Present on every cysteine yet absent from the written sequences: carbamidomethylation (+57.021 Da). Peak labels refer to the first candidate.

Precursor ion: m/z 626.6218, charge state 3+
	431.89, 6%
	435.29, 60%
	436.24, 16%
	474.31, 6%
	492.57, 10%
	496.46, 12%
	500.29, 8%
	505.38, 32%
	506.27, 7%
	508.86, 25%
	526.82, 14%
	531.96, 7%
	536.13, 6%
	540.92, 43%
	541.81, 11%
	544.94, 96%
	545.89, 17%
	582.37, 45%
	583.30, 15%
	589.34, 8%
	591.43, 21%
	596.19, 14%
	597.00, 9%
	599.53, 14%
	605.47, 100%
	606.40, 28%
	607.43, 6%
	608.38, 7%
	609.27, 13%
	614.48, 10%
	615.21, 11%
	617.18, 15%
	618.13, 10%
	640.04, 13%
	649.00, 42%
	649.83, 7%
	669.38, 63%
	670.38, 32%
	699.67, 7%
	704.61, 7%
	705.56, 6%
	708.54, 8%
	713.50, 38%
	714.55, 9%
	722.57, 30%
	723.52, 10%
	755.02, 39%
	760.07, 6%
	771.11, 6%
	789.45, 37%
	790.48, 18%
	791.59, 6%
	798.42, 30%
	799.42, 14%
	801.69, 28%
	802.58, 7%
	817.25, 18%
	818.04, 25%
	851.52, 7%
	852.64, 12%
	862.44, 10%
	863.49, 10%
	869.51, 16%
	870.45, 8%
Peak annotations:
435.29  y3 +PYR
582.37  y4 +F
669.38  y5 +S
798.42  y6 +E
869.51  y7 +A
508.86  y8²⁺ +M(+15.99)
474.31  b4
589.34  b5 +D
862.44  b8 +SGE
431.89  b8²⁺
505.38  b9²⁺ +M(+15.99)
540.92  b10²⁺ +A
605.47  b11²⁺ +E
649.00  b12²⁺ +S
722.57  b13²⁺ +F
771.11  b14²⁺ +P
852.64  b15²⁺ +Y
851.52  y7-H2O
436.24  y3 isotope
583.30  y4 isotope
670.38  y5 isotope
799.42  y6 isotope
870.45  y7 isotope
Possible identities:
1. ARFVDSGEM(+15.99)AESFPYR, 0.99
Error: +1.2 ppm | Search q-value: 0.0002 | Species: Homo sapiens | Neutral mass: 1876.844 Da

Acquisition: For digestion, trypsin was used. Tandem mass spectra were obtained on LTQ Orbitrap Elite by means of CID fragmentation. Fragment m/z values are accurate only to about 0.5.